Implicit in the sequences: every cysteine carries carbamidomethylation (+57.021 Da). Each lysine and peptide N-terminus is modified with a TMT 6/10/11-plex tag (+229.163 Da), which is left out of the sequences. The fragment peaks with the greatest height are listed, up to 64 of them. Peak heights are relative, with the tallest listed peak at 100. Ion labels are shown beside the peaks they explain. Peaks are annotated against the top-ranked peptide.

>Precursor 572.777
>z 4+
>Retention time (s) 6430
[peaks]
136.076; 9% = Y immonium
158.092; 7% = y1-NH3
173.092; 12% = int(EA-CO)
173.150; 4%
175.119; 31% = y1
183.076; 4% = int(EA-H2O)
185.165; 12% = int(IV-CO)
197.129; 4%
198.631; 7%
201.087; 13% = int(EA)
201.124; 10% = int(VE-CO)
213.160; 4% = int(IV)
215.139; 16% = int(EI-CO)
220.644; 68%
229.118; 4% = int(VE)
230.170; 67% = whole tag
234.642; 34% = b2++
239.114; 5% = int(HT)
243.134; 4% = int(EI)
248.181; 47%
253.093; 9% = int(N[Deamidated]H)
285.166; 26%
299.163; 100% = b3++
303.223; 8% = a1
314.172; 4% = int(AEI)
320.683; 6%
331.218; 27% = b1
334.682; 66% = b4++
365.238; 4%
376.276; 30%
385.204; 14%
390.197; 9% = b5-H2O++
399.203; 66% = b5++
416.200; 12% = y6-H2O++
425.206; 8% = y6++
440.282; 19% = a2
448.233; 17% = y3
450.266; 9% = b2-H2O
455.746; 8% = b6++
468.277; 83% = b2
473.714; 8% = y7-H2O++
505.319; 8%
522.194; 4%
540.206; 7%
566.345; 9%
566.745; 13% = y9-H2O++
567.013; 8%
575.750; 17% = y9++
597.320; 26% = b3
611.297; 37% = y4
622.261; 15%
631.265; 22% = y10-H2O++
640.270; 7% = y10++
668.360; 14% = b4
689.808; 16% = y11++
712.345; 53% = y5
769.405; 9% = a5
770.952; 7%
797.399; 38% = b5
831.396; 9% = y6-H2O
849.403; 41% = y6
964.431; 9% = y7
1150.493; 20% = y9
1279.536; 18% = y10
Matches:
1. THEAEIVEGEN[Deamidated]HTYCIR 0.99
Chemical formula: C94[13C]4H151N26[15N]O34S | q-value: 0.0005 | Organism: Homo sapiens

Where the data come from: Organism: Homo sapiens. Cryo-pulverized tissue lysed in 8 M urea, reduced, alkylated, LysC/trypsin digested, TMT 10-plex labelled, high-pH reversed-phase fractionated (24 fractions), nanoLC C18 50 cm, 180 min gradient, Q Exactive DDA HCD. Experimental condition: material: lung tissue; clinical group: never-smoker lung adenocarcinoma without EGFR or ALK alteration; extract: tryptic peptides, high-pH reversed-phase fraction, global proteome; fraction: 23. Proteolysis was carried out with trypsin. Recorded with HCD fragmentation (instrument: Q Exactive).